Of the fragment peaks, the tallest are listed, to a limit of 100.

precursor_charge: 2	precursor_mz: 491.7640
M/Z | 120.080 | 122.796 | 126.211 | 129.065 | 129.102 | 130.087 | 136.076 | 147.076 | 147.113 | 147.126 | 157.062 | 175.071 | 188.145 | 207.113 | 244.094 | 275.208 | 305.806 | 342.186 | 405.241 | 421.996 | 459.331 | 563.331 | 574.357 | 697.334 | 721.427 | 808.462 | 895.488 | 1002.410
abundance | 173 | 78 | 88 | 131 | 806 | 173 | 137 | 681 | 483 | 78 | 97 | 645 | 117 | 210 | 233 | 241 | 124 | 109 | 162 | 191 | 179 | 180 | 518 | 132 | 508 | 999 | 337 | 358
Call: SSSFDALKK, 99%
PTMs: none
Elemental formula: C43H71N11O15
Precursor mass error: +0.3 ppm
Measured neutral mass: 981.513 Da
Specificity: one end was not made by the enzyme
Order not shown by the fragments: A6-L7
Matched peaks: {"immonium F": 120.080, "y1-H2O+": 129.102, "y1-NH3+": 130.087, "a2+": 147.076, "y1+": 147.113, "b2-H2O+": 157.062, "b2+": 175.071, "b3-H2O+": 244.094, "y2+": 275.208, "y4+": 459.331, "y5+": 574.357, "y6+": 721.427, "y7+": 808.462, "y8+": 895.488}

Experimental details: Organisms in this study: Spodoptera frugiperda and Trichoplusia ni. Conditions of this sample: strain: High Five; material: cells; extract: tryptic peptides, high pH reversed-phase prefractionated; method: MaxQuant Andromeda peak list, HCD FTMS. The protease used was trypsin. Where isotope peaks gave a fragment's charge, it was converted to its singly charged m/z.